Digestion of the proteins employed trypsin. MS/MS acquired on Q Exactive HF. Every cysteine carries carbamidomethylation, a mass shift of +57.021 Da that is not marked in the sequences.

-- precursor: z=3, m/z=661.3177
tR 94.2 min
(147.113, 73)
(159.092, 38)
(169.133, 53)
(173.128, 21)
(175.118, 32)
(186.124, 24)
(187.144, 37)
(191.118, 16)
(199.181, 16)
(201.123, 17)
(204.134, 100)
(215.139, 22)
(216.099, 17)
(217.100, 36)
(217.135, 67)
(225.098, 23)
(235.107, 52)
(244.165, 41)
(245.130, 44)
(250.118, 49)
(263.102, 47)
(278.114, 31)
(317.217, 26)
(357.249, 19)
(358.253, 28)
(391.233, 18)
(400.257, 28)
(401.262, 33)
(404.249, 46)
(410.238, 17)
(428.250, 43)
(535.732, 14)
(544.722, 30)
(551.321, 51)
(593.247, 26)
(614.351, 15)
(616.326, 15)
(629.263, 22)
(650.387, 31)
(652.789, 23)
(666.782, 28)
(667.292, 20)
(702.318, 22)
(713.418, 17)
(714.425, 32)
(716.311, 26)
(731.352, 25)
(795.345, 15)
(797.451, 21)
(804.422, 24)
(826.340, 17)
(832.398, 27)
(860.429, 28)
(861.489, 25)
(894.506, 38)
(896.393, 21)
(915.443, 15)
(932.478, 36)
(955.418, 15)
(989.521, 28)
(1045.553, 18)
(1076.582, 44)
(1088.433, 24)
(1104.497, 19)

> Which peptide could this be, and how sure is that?
FDSSHDRNEPFVFSLGK
Confidence: 0.99

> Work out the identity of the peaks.
ion	m/z
y1+	147.113
y2+	204.134
y3+	317.217
y4+	404.249
y5+	551.321
y6+	650.387
y7+	797.451
y8+	894.506
y15++	860.429
b2+	263.102
b9+	1088.433
b9++	544.722
b10++	593.247
b11++	666.782
b12++	716.311
y2-H2O+	186.124
a2+	235.107

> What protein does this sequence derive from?
Peptidyl-prolyl cis-trans isomerase FKBP5 (FKBP5, Q13451), residues 67 to 83.

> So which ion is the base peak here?
Assignment for m/z 204.134: y2+, i.e. the last 2 residues (GK), charge 1+.